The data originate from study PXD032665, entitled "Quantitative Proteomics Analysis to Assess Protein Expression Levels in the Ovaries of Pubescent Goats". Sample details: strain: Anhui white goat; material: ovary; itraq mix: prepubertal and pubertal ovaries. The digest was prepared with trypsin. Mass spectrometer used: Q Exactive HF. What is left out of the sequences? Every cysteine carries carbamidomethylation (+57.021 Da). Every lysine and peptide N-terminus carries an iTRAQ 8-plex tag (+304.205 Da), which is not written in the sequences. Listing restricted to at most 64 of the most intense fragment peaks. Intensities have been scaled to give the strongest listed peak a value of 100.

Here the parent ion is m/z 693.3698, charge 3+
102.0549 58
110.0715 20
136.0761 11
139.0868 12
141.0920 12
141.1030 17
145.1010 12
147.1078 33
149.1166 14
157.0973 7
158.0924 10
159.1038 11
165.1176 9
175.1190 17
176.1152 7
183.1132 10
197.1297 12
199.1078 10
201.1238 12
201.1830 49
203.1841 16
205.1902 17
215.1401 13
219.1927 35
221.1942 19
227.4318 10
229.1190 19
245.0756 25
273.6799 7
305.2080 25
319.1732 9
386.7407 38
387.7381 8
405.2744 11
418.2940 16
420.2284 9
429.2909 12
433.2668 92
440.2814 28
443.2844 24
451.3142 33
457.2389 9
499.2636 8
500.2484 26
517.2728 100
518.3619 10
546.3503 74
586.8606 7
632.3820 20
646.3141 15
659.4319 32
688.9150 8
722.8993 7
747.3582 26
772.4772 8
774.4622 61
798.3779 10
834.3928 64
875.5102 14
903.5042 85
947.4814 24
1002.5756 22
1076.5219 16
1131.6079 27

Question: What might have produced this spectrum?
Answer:
1) QLLDEVEISTEPTGSR, 0.99

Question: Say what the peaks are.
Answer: 175.1190 [y(1)], 319.1732 [y(3)], 420.2284 [y(4)], 517.2728 [y(5)], 646.3141 [y(6)], 747.3582 [y(7)], 834.3928 [y(8)], 947.4814 [y(9)], 1076.5219 [y(10)], 433.2668 [b(1)], 546.3503 [b(2)], 659.4319 [b(3)], 774.4622 [b(4)], 903.5042 [b(5)], 1002.5756 [b(6)], 1131.6079 [b(7)], 158.0924 [y(1)-NH3], 499.2636 [y(5)-H2O], 500.2484 [y(5)-NH3], 405.2744 [a(1)], 518.3619 [a(2)], 875.5102 [a(5)], 183.1132 [internal-IS-H2O], 199.1078 [internal-PT], 201.1238 [internal-IS], 229.1190 [internal-LD], 245.0756 [internal-DE], 102.0549 [Imm-E]

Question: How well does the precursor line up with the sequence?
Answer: The calculated m/z equals 693.3688; accordingly, the error equals +1.4 ppm.

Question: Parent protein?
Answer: Immunoglobulin binding protein 1 (IGBP1, A0A452E7M7), residues 22 to 37.